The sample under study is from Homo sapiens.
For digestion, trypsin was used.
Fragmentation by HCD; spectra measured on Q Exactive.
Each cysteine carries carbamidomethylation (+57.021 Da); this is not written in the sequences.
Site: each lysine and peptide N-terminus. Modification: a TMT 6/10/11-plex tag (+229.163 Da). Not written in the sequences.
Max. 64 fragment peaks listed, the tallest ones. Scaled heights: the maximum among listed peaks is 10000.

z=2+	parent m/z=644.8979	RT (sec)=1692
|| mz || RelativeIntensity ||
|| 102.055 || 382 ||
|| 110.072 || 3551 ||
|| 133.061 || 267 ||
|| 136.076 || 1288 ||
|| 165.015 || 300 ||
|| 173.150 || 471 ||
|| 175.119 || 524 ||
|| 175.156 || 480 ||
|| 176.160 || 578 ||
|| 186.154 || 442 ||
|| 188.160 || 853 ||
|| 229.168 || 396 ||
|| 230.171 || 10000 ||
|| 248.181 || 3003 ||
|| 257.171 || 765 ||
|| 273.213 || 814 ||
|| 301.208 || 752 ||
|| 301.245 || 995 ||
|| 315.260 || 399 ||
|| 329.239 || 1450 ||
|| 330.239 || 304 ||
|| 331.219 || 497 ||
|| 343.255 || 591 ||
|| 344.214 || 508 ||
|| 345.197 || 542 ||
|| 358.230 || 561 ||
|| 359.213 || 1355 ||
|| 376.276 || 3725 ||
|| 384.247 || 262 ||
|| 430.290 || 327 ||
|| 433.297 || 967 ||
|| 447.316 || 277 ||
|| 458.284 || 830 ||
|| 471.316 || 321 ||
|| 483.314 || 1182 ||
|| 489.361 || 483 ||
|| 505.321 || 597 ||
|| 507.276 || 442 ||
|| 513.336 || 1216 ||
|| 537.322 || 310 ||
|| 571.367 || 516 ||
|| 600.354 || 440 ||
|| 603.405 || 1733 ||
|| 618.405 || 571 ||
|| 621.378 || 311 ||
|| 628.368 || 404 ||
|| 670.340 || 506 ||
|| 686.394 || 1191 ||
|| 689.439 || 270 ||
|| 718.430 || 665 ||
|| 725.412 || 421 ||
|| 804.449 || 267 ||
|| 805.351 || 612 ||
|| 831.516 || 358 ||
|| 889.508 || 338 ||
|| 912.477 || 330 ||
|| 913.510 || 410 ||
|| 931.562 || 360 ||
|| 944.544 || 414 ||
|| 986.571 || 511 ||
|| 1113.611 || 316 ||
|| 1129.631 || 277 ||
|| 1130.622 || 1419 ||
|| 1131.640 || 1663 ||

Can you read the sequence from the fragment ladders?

With m/z 644.8979 and charge 2+, the precursor has a neutral mass of 1287.781 Da.

y ladder (C-terminus first), start = water + proton (19.018):
y1 376.276: +357.258 = K(+229.16)
y2 433.297: +57.021 = G
y4 603.405: +170.108 = a gap (could be A + V, or G + L/I, in either order)
y5 718.430: +115.025 = tentatively D
y6 831.516: +113.086 = L/I
Between the last y ion and the whole peptide (MH+): 457.27 = a gap (could be D + L/I, or E + V, or M + P, after taking off the terminal +229.16, in either order)

b series from the N-terminal end, starting value H+ (1.007):
b1 359.213: +358.206 = E with the terminal +229.16
b2 458.284: +99.071 = V
b3 571.367: +113.083 = L/I
b4 686.394: +115.027 = tentatively D

Putting the steps together: EVL<gap 115.027><gap 170.108>GK. This is not a full sequence. Mass does not tell L from I, so L stands for either.

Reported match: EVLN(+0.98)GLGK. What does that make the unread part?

115.027 Da is N(+0.98), whose residues add up to 115.027.
170.108 Da is GL, whose residues add up to 170.106.
Its calculated mass is 1287.780 Da, and the precursor gives 1287.781.

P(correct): 99%
Peaks accounted for: {"102.055": "immonium E", "230.171": "tag ion", "331.219": "a1", "359.213": "b1", "376.276": "y1", "430.290": "a2", "433.297": "y2", "458.284": "b2", "571.367": "b3", "603.405": "y4", "686.394": "b4", "718.430": "y5", "831.516": "y6"}